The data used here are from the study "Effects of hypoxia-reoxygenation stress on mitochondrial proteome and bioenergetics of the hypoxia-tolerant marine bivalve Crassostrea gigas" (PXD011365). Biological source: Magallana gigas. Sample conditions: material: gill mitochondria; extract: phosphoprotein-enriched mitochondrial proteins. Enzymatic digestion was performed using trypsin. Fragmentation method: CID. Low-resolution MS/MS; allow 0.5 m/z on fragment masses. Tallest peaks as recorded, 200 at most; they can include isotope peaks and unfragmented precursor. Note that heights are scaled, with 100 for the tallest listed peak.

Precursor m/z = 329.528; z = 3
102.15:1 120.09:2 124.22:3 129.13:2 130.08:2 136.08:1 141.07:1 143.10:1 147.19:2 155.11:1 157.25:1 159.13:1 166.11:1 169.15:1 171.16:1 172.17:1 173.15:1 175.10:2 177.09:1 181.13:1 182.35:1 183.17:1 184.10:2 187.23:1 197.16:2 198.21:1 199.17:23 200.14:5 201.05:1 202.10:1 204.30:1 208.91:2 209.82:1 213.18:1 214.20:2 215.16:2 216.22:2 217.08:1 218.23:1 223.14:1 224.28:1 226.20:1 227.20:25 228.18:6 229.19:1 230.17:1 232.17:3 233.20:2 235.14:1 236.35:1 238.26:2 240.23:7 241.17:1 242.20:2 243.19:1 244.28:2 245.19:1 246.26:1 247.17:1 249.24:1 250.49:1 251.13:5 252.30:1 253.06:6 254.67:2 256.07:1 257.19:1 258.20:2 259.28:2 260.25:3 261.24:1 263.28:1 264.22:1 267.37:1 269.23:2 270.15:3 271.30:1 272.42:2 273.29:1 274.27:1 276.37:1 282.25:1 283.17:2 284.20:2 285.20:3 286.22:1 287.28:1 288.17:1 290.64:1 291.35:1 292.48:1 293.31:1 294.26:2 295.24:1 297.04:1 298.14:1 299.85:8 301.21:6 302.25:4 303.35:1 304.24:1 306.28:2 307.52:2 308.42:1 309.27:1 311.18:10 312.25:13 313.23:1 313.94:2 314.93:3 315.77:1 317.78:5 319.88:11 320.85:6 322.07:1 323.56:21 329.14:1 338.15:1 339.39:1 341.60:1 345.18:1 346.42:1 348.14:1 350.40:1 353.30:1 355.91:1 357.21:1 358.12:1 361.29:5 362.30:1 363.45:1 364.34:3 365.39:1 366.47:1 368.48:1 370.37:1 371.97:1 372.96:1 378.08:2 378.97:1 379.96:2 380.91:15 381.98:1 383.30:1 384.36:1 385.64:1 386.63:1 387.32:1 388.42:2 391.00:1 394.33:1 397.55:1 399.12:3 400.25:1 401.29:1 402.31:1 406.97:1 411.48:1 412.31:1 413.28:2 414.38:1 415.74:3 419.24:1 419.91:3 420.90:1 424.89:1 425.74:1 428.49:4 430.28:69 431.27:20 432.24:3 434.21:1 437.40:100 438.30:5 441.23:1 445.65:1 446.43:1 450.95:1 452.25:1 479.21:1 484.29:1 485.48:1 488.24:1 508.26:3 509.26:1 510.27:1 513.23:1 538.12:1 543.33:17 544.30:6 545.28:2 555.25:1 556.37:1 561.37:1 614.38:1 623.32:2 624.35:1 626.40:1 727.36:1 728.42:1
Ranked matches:
  ILHDFTLK - high
Mods: none; Molecular formula: C47H75N11O12; Monoisotopic mass: 985.5597 Da; Intensity explained: 37%; Backbone bonds with an ion: 7 of 7; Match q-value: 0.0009
Identified fragments: 437.40: y7 2+, 227.20: b2, 199.17: a2, 323.56: p-H2O 3+, 380.91: y6 2+, 312.25: y5 2+, 240.23: b4 2+, 361.29: y3, 260.25: y2, 508.26: y4, 147.19: y1, 362.30: y3 M+1, 509.26: y4 M+1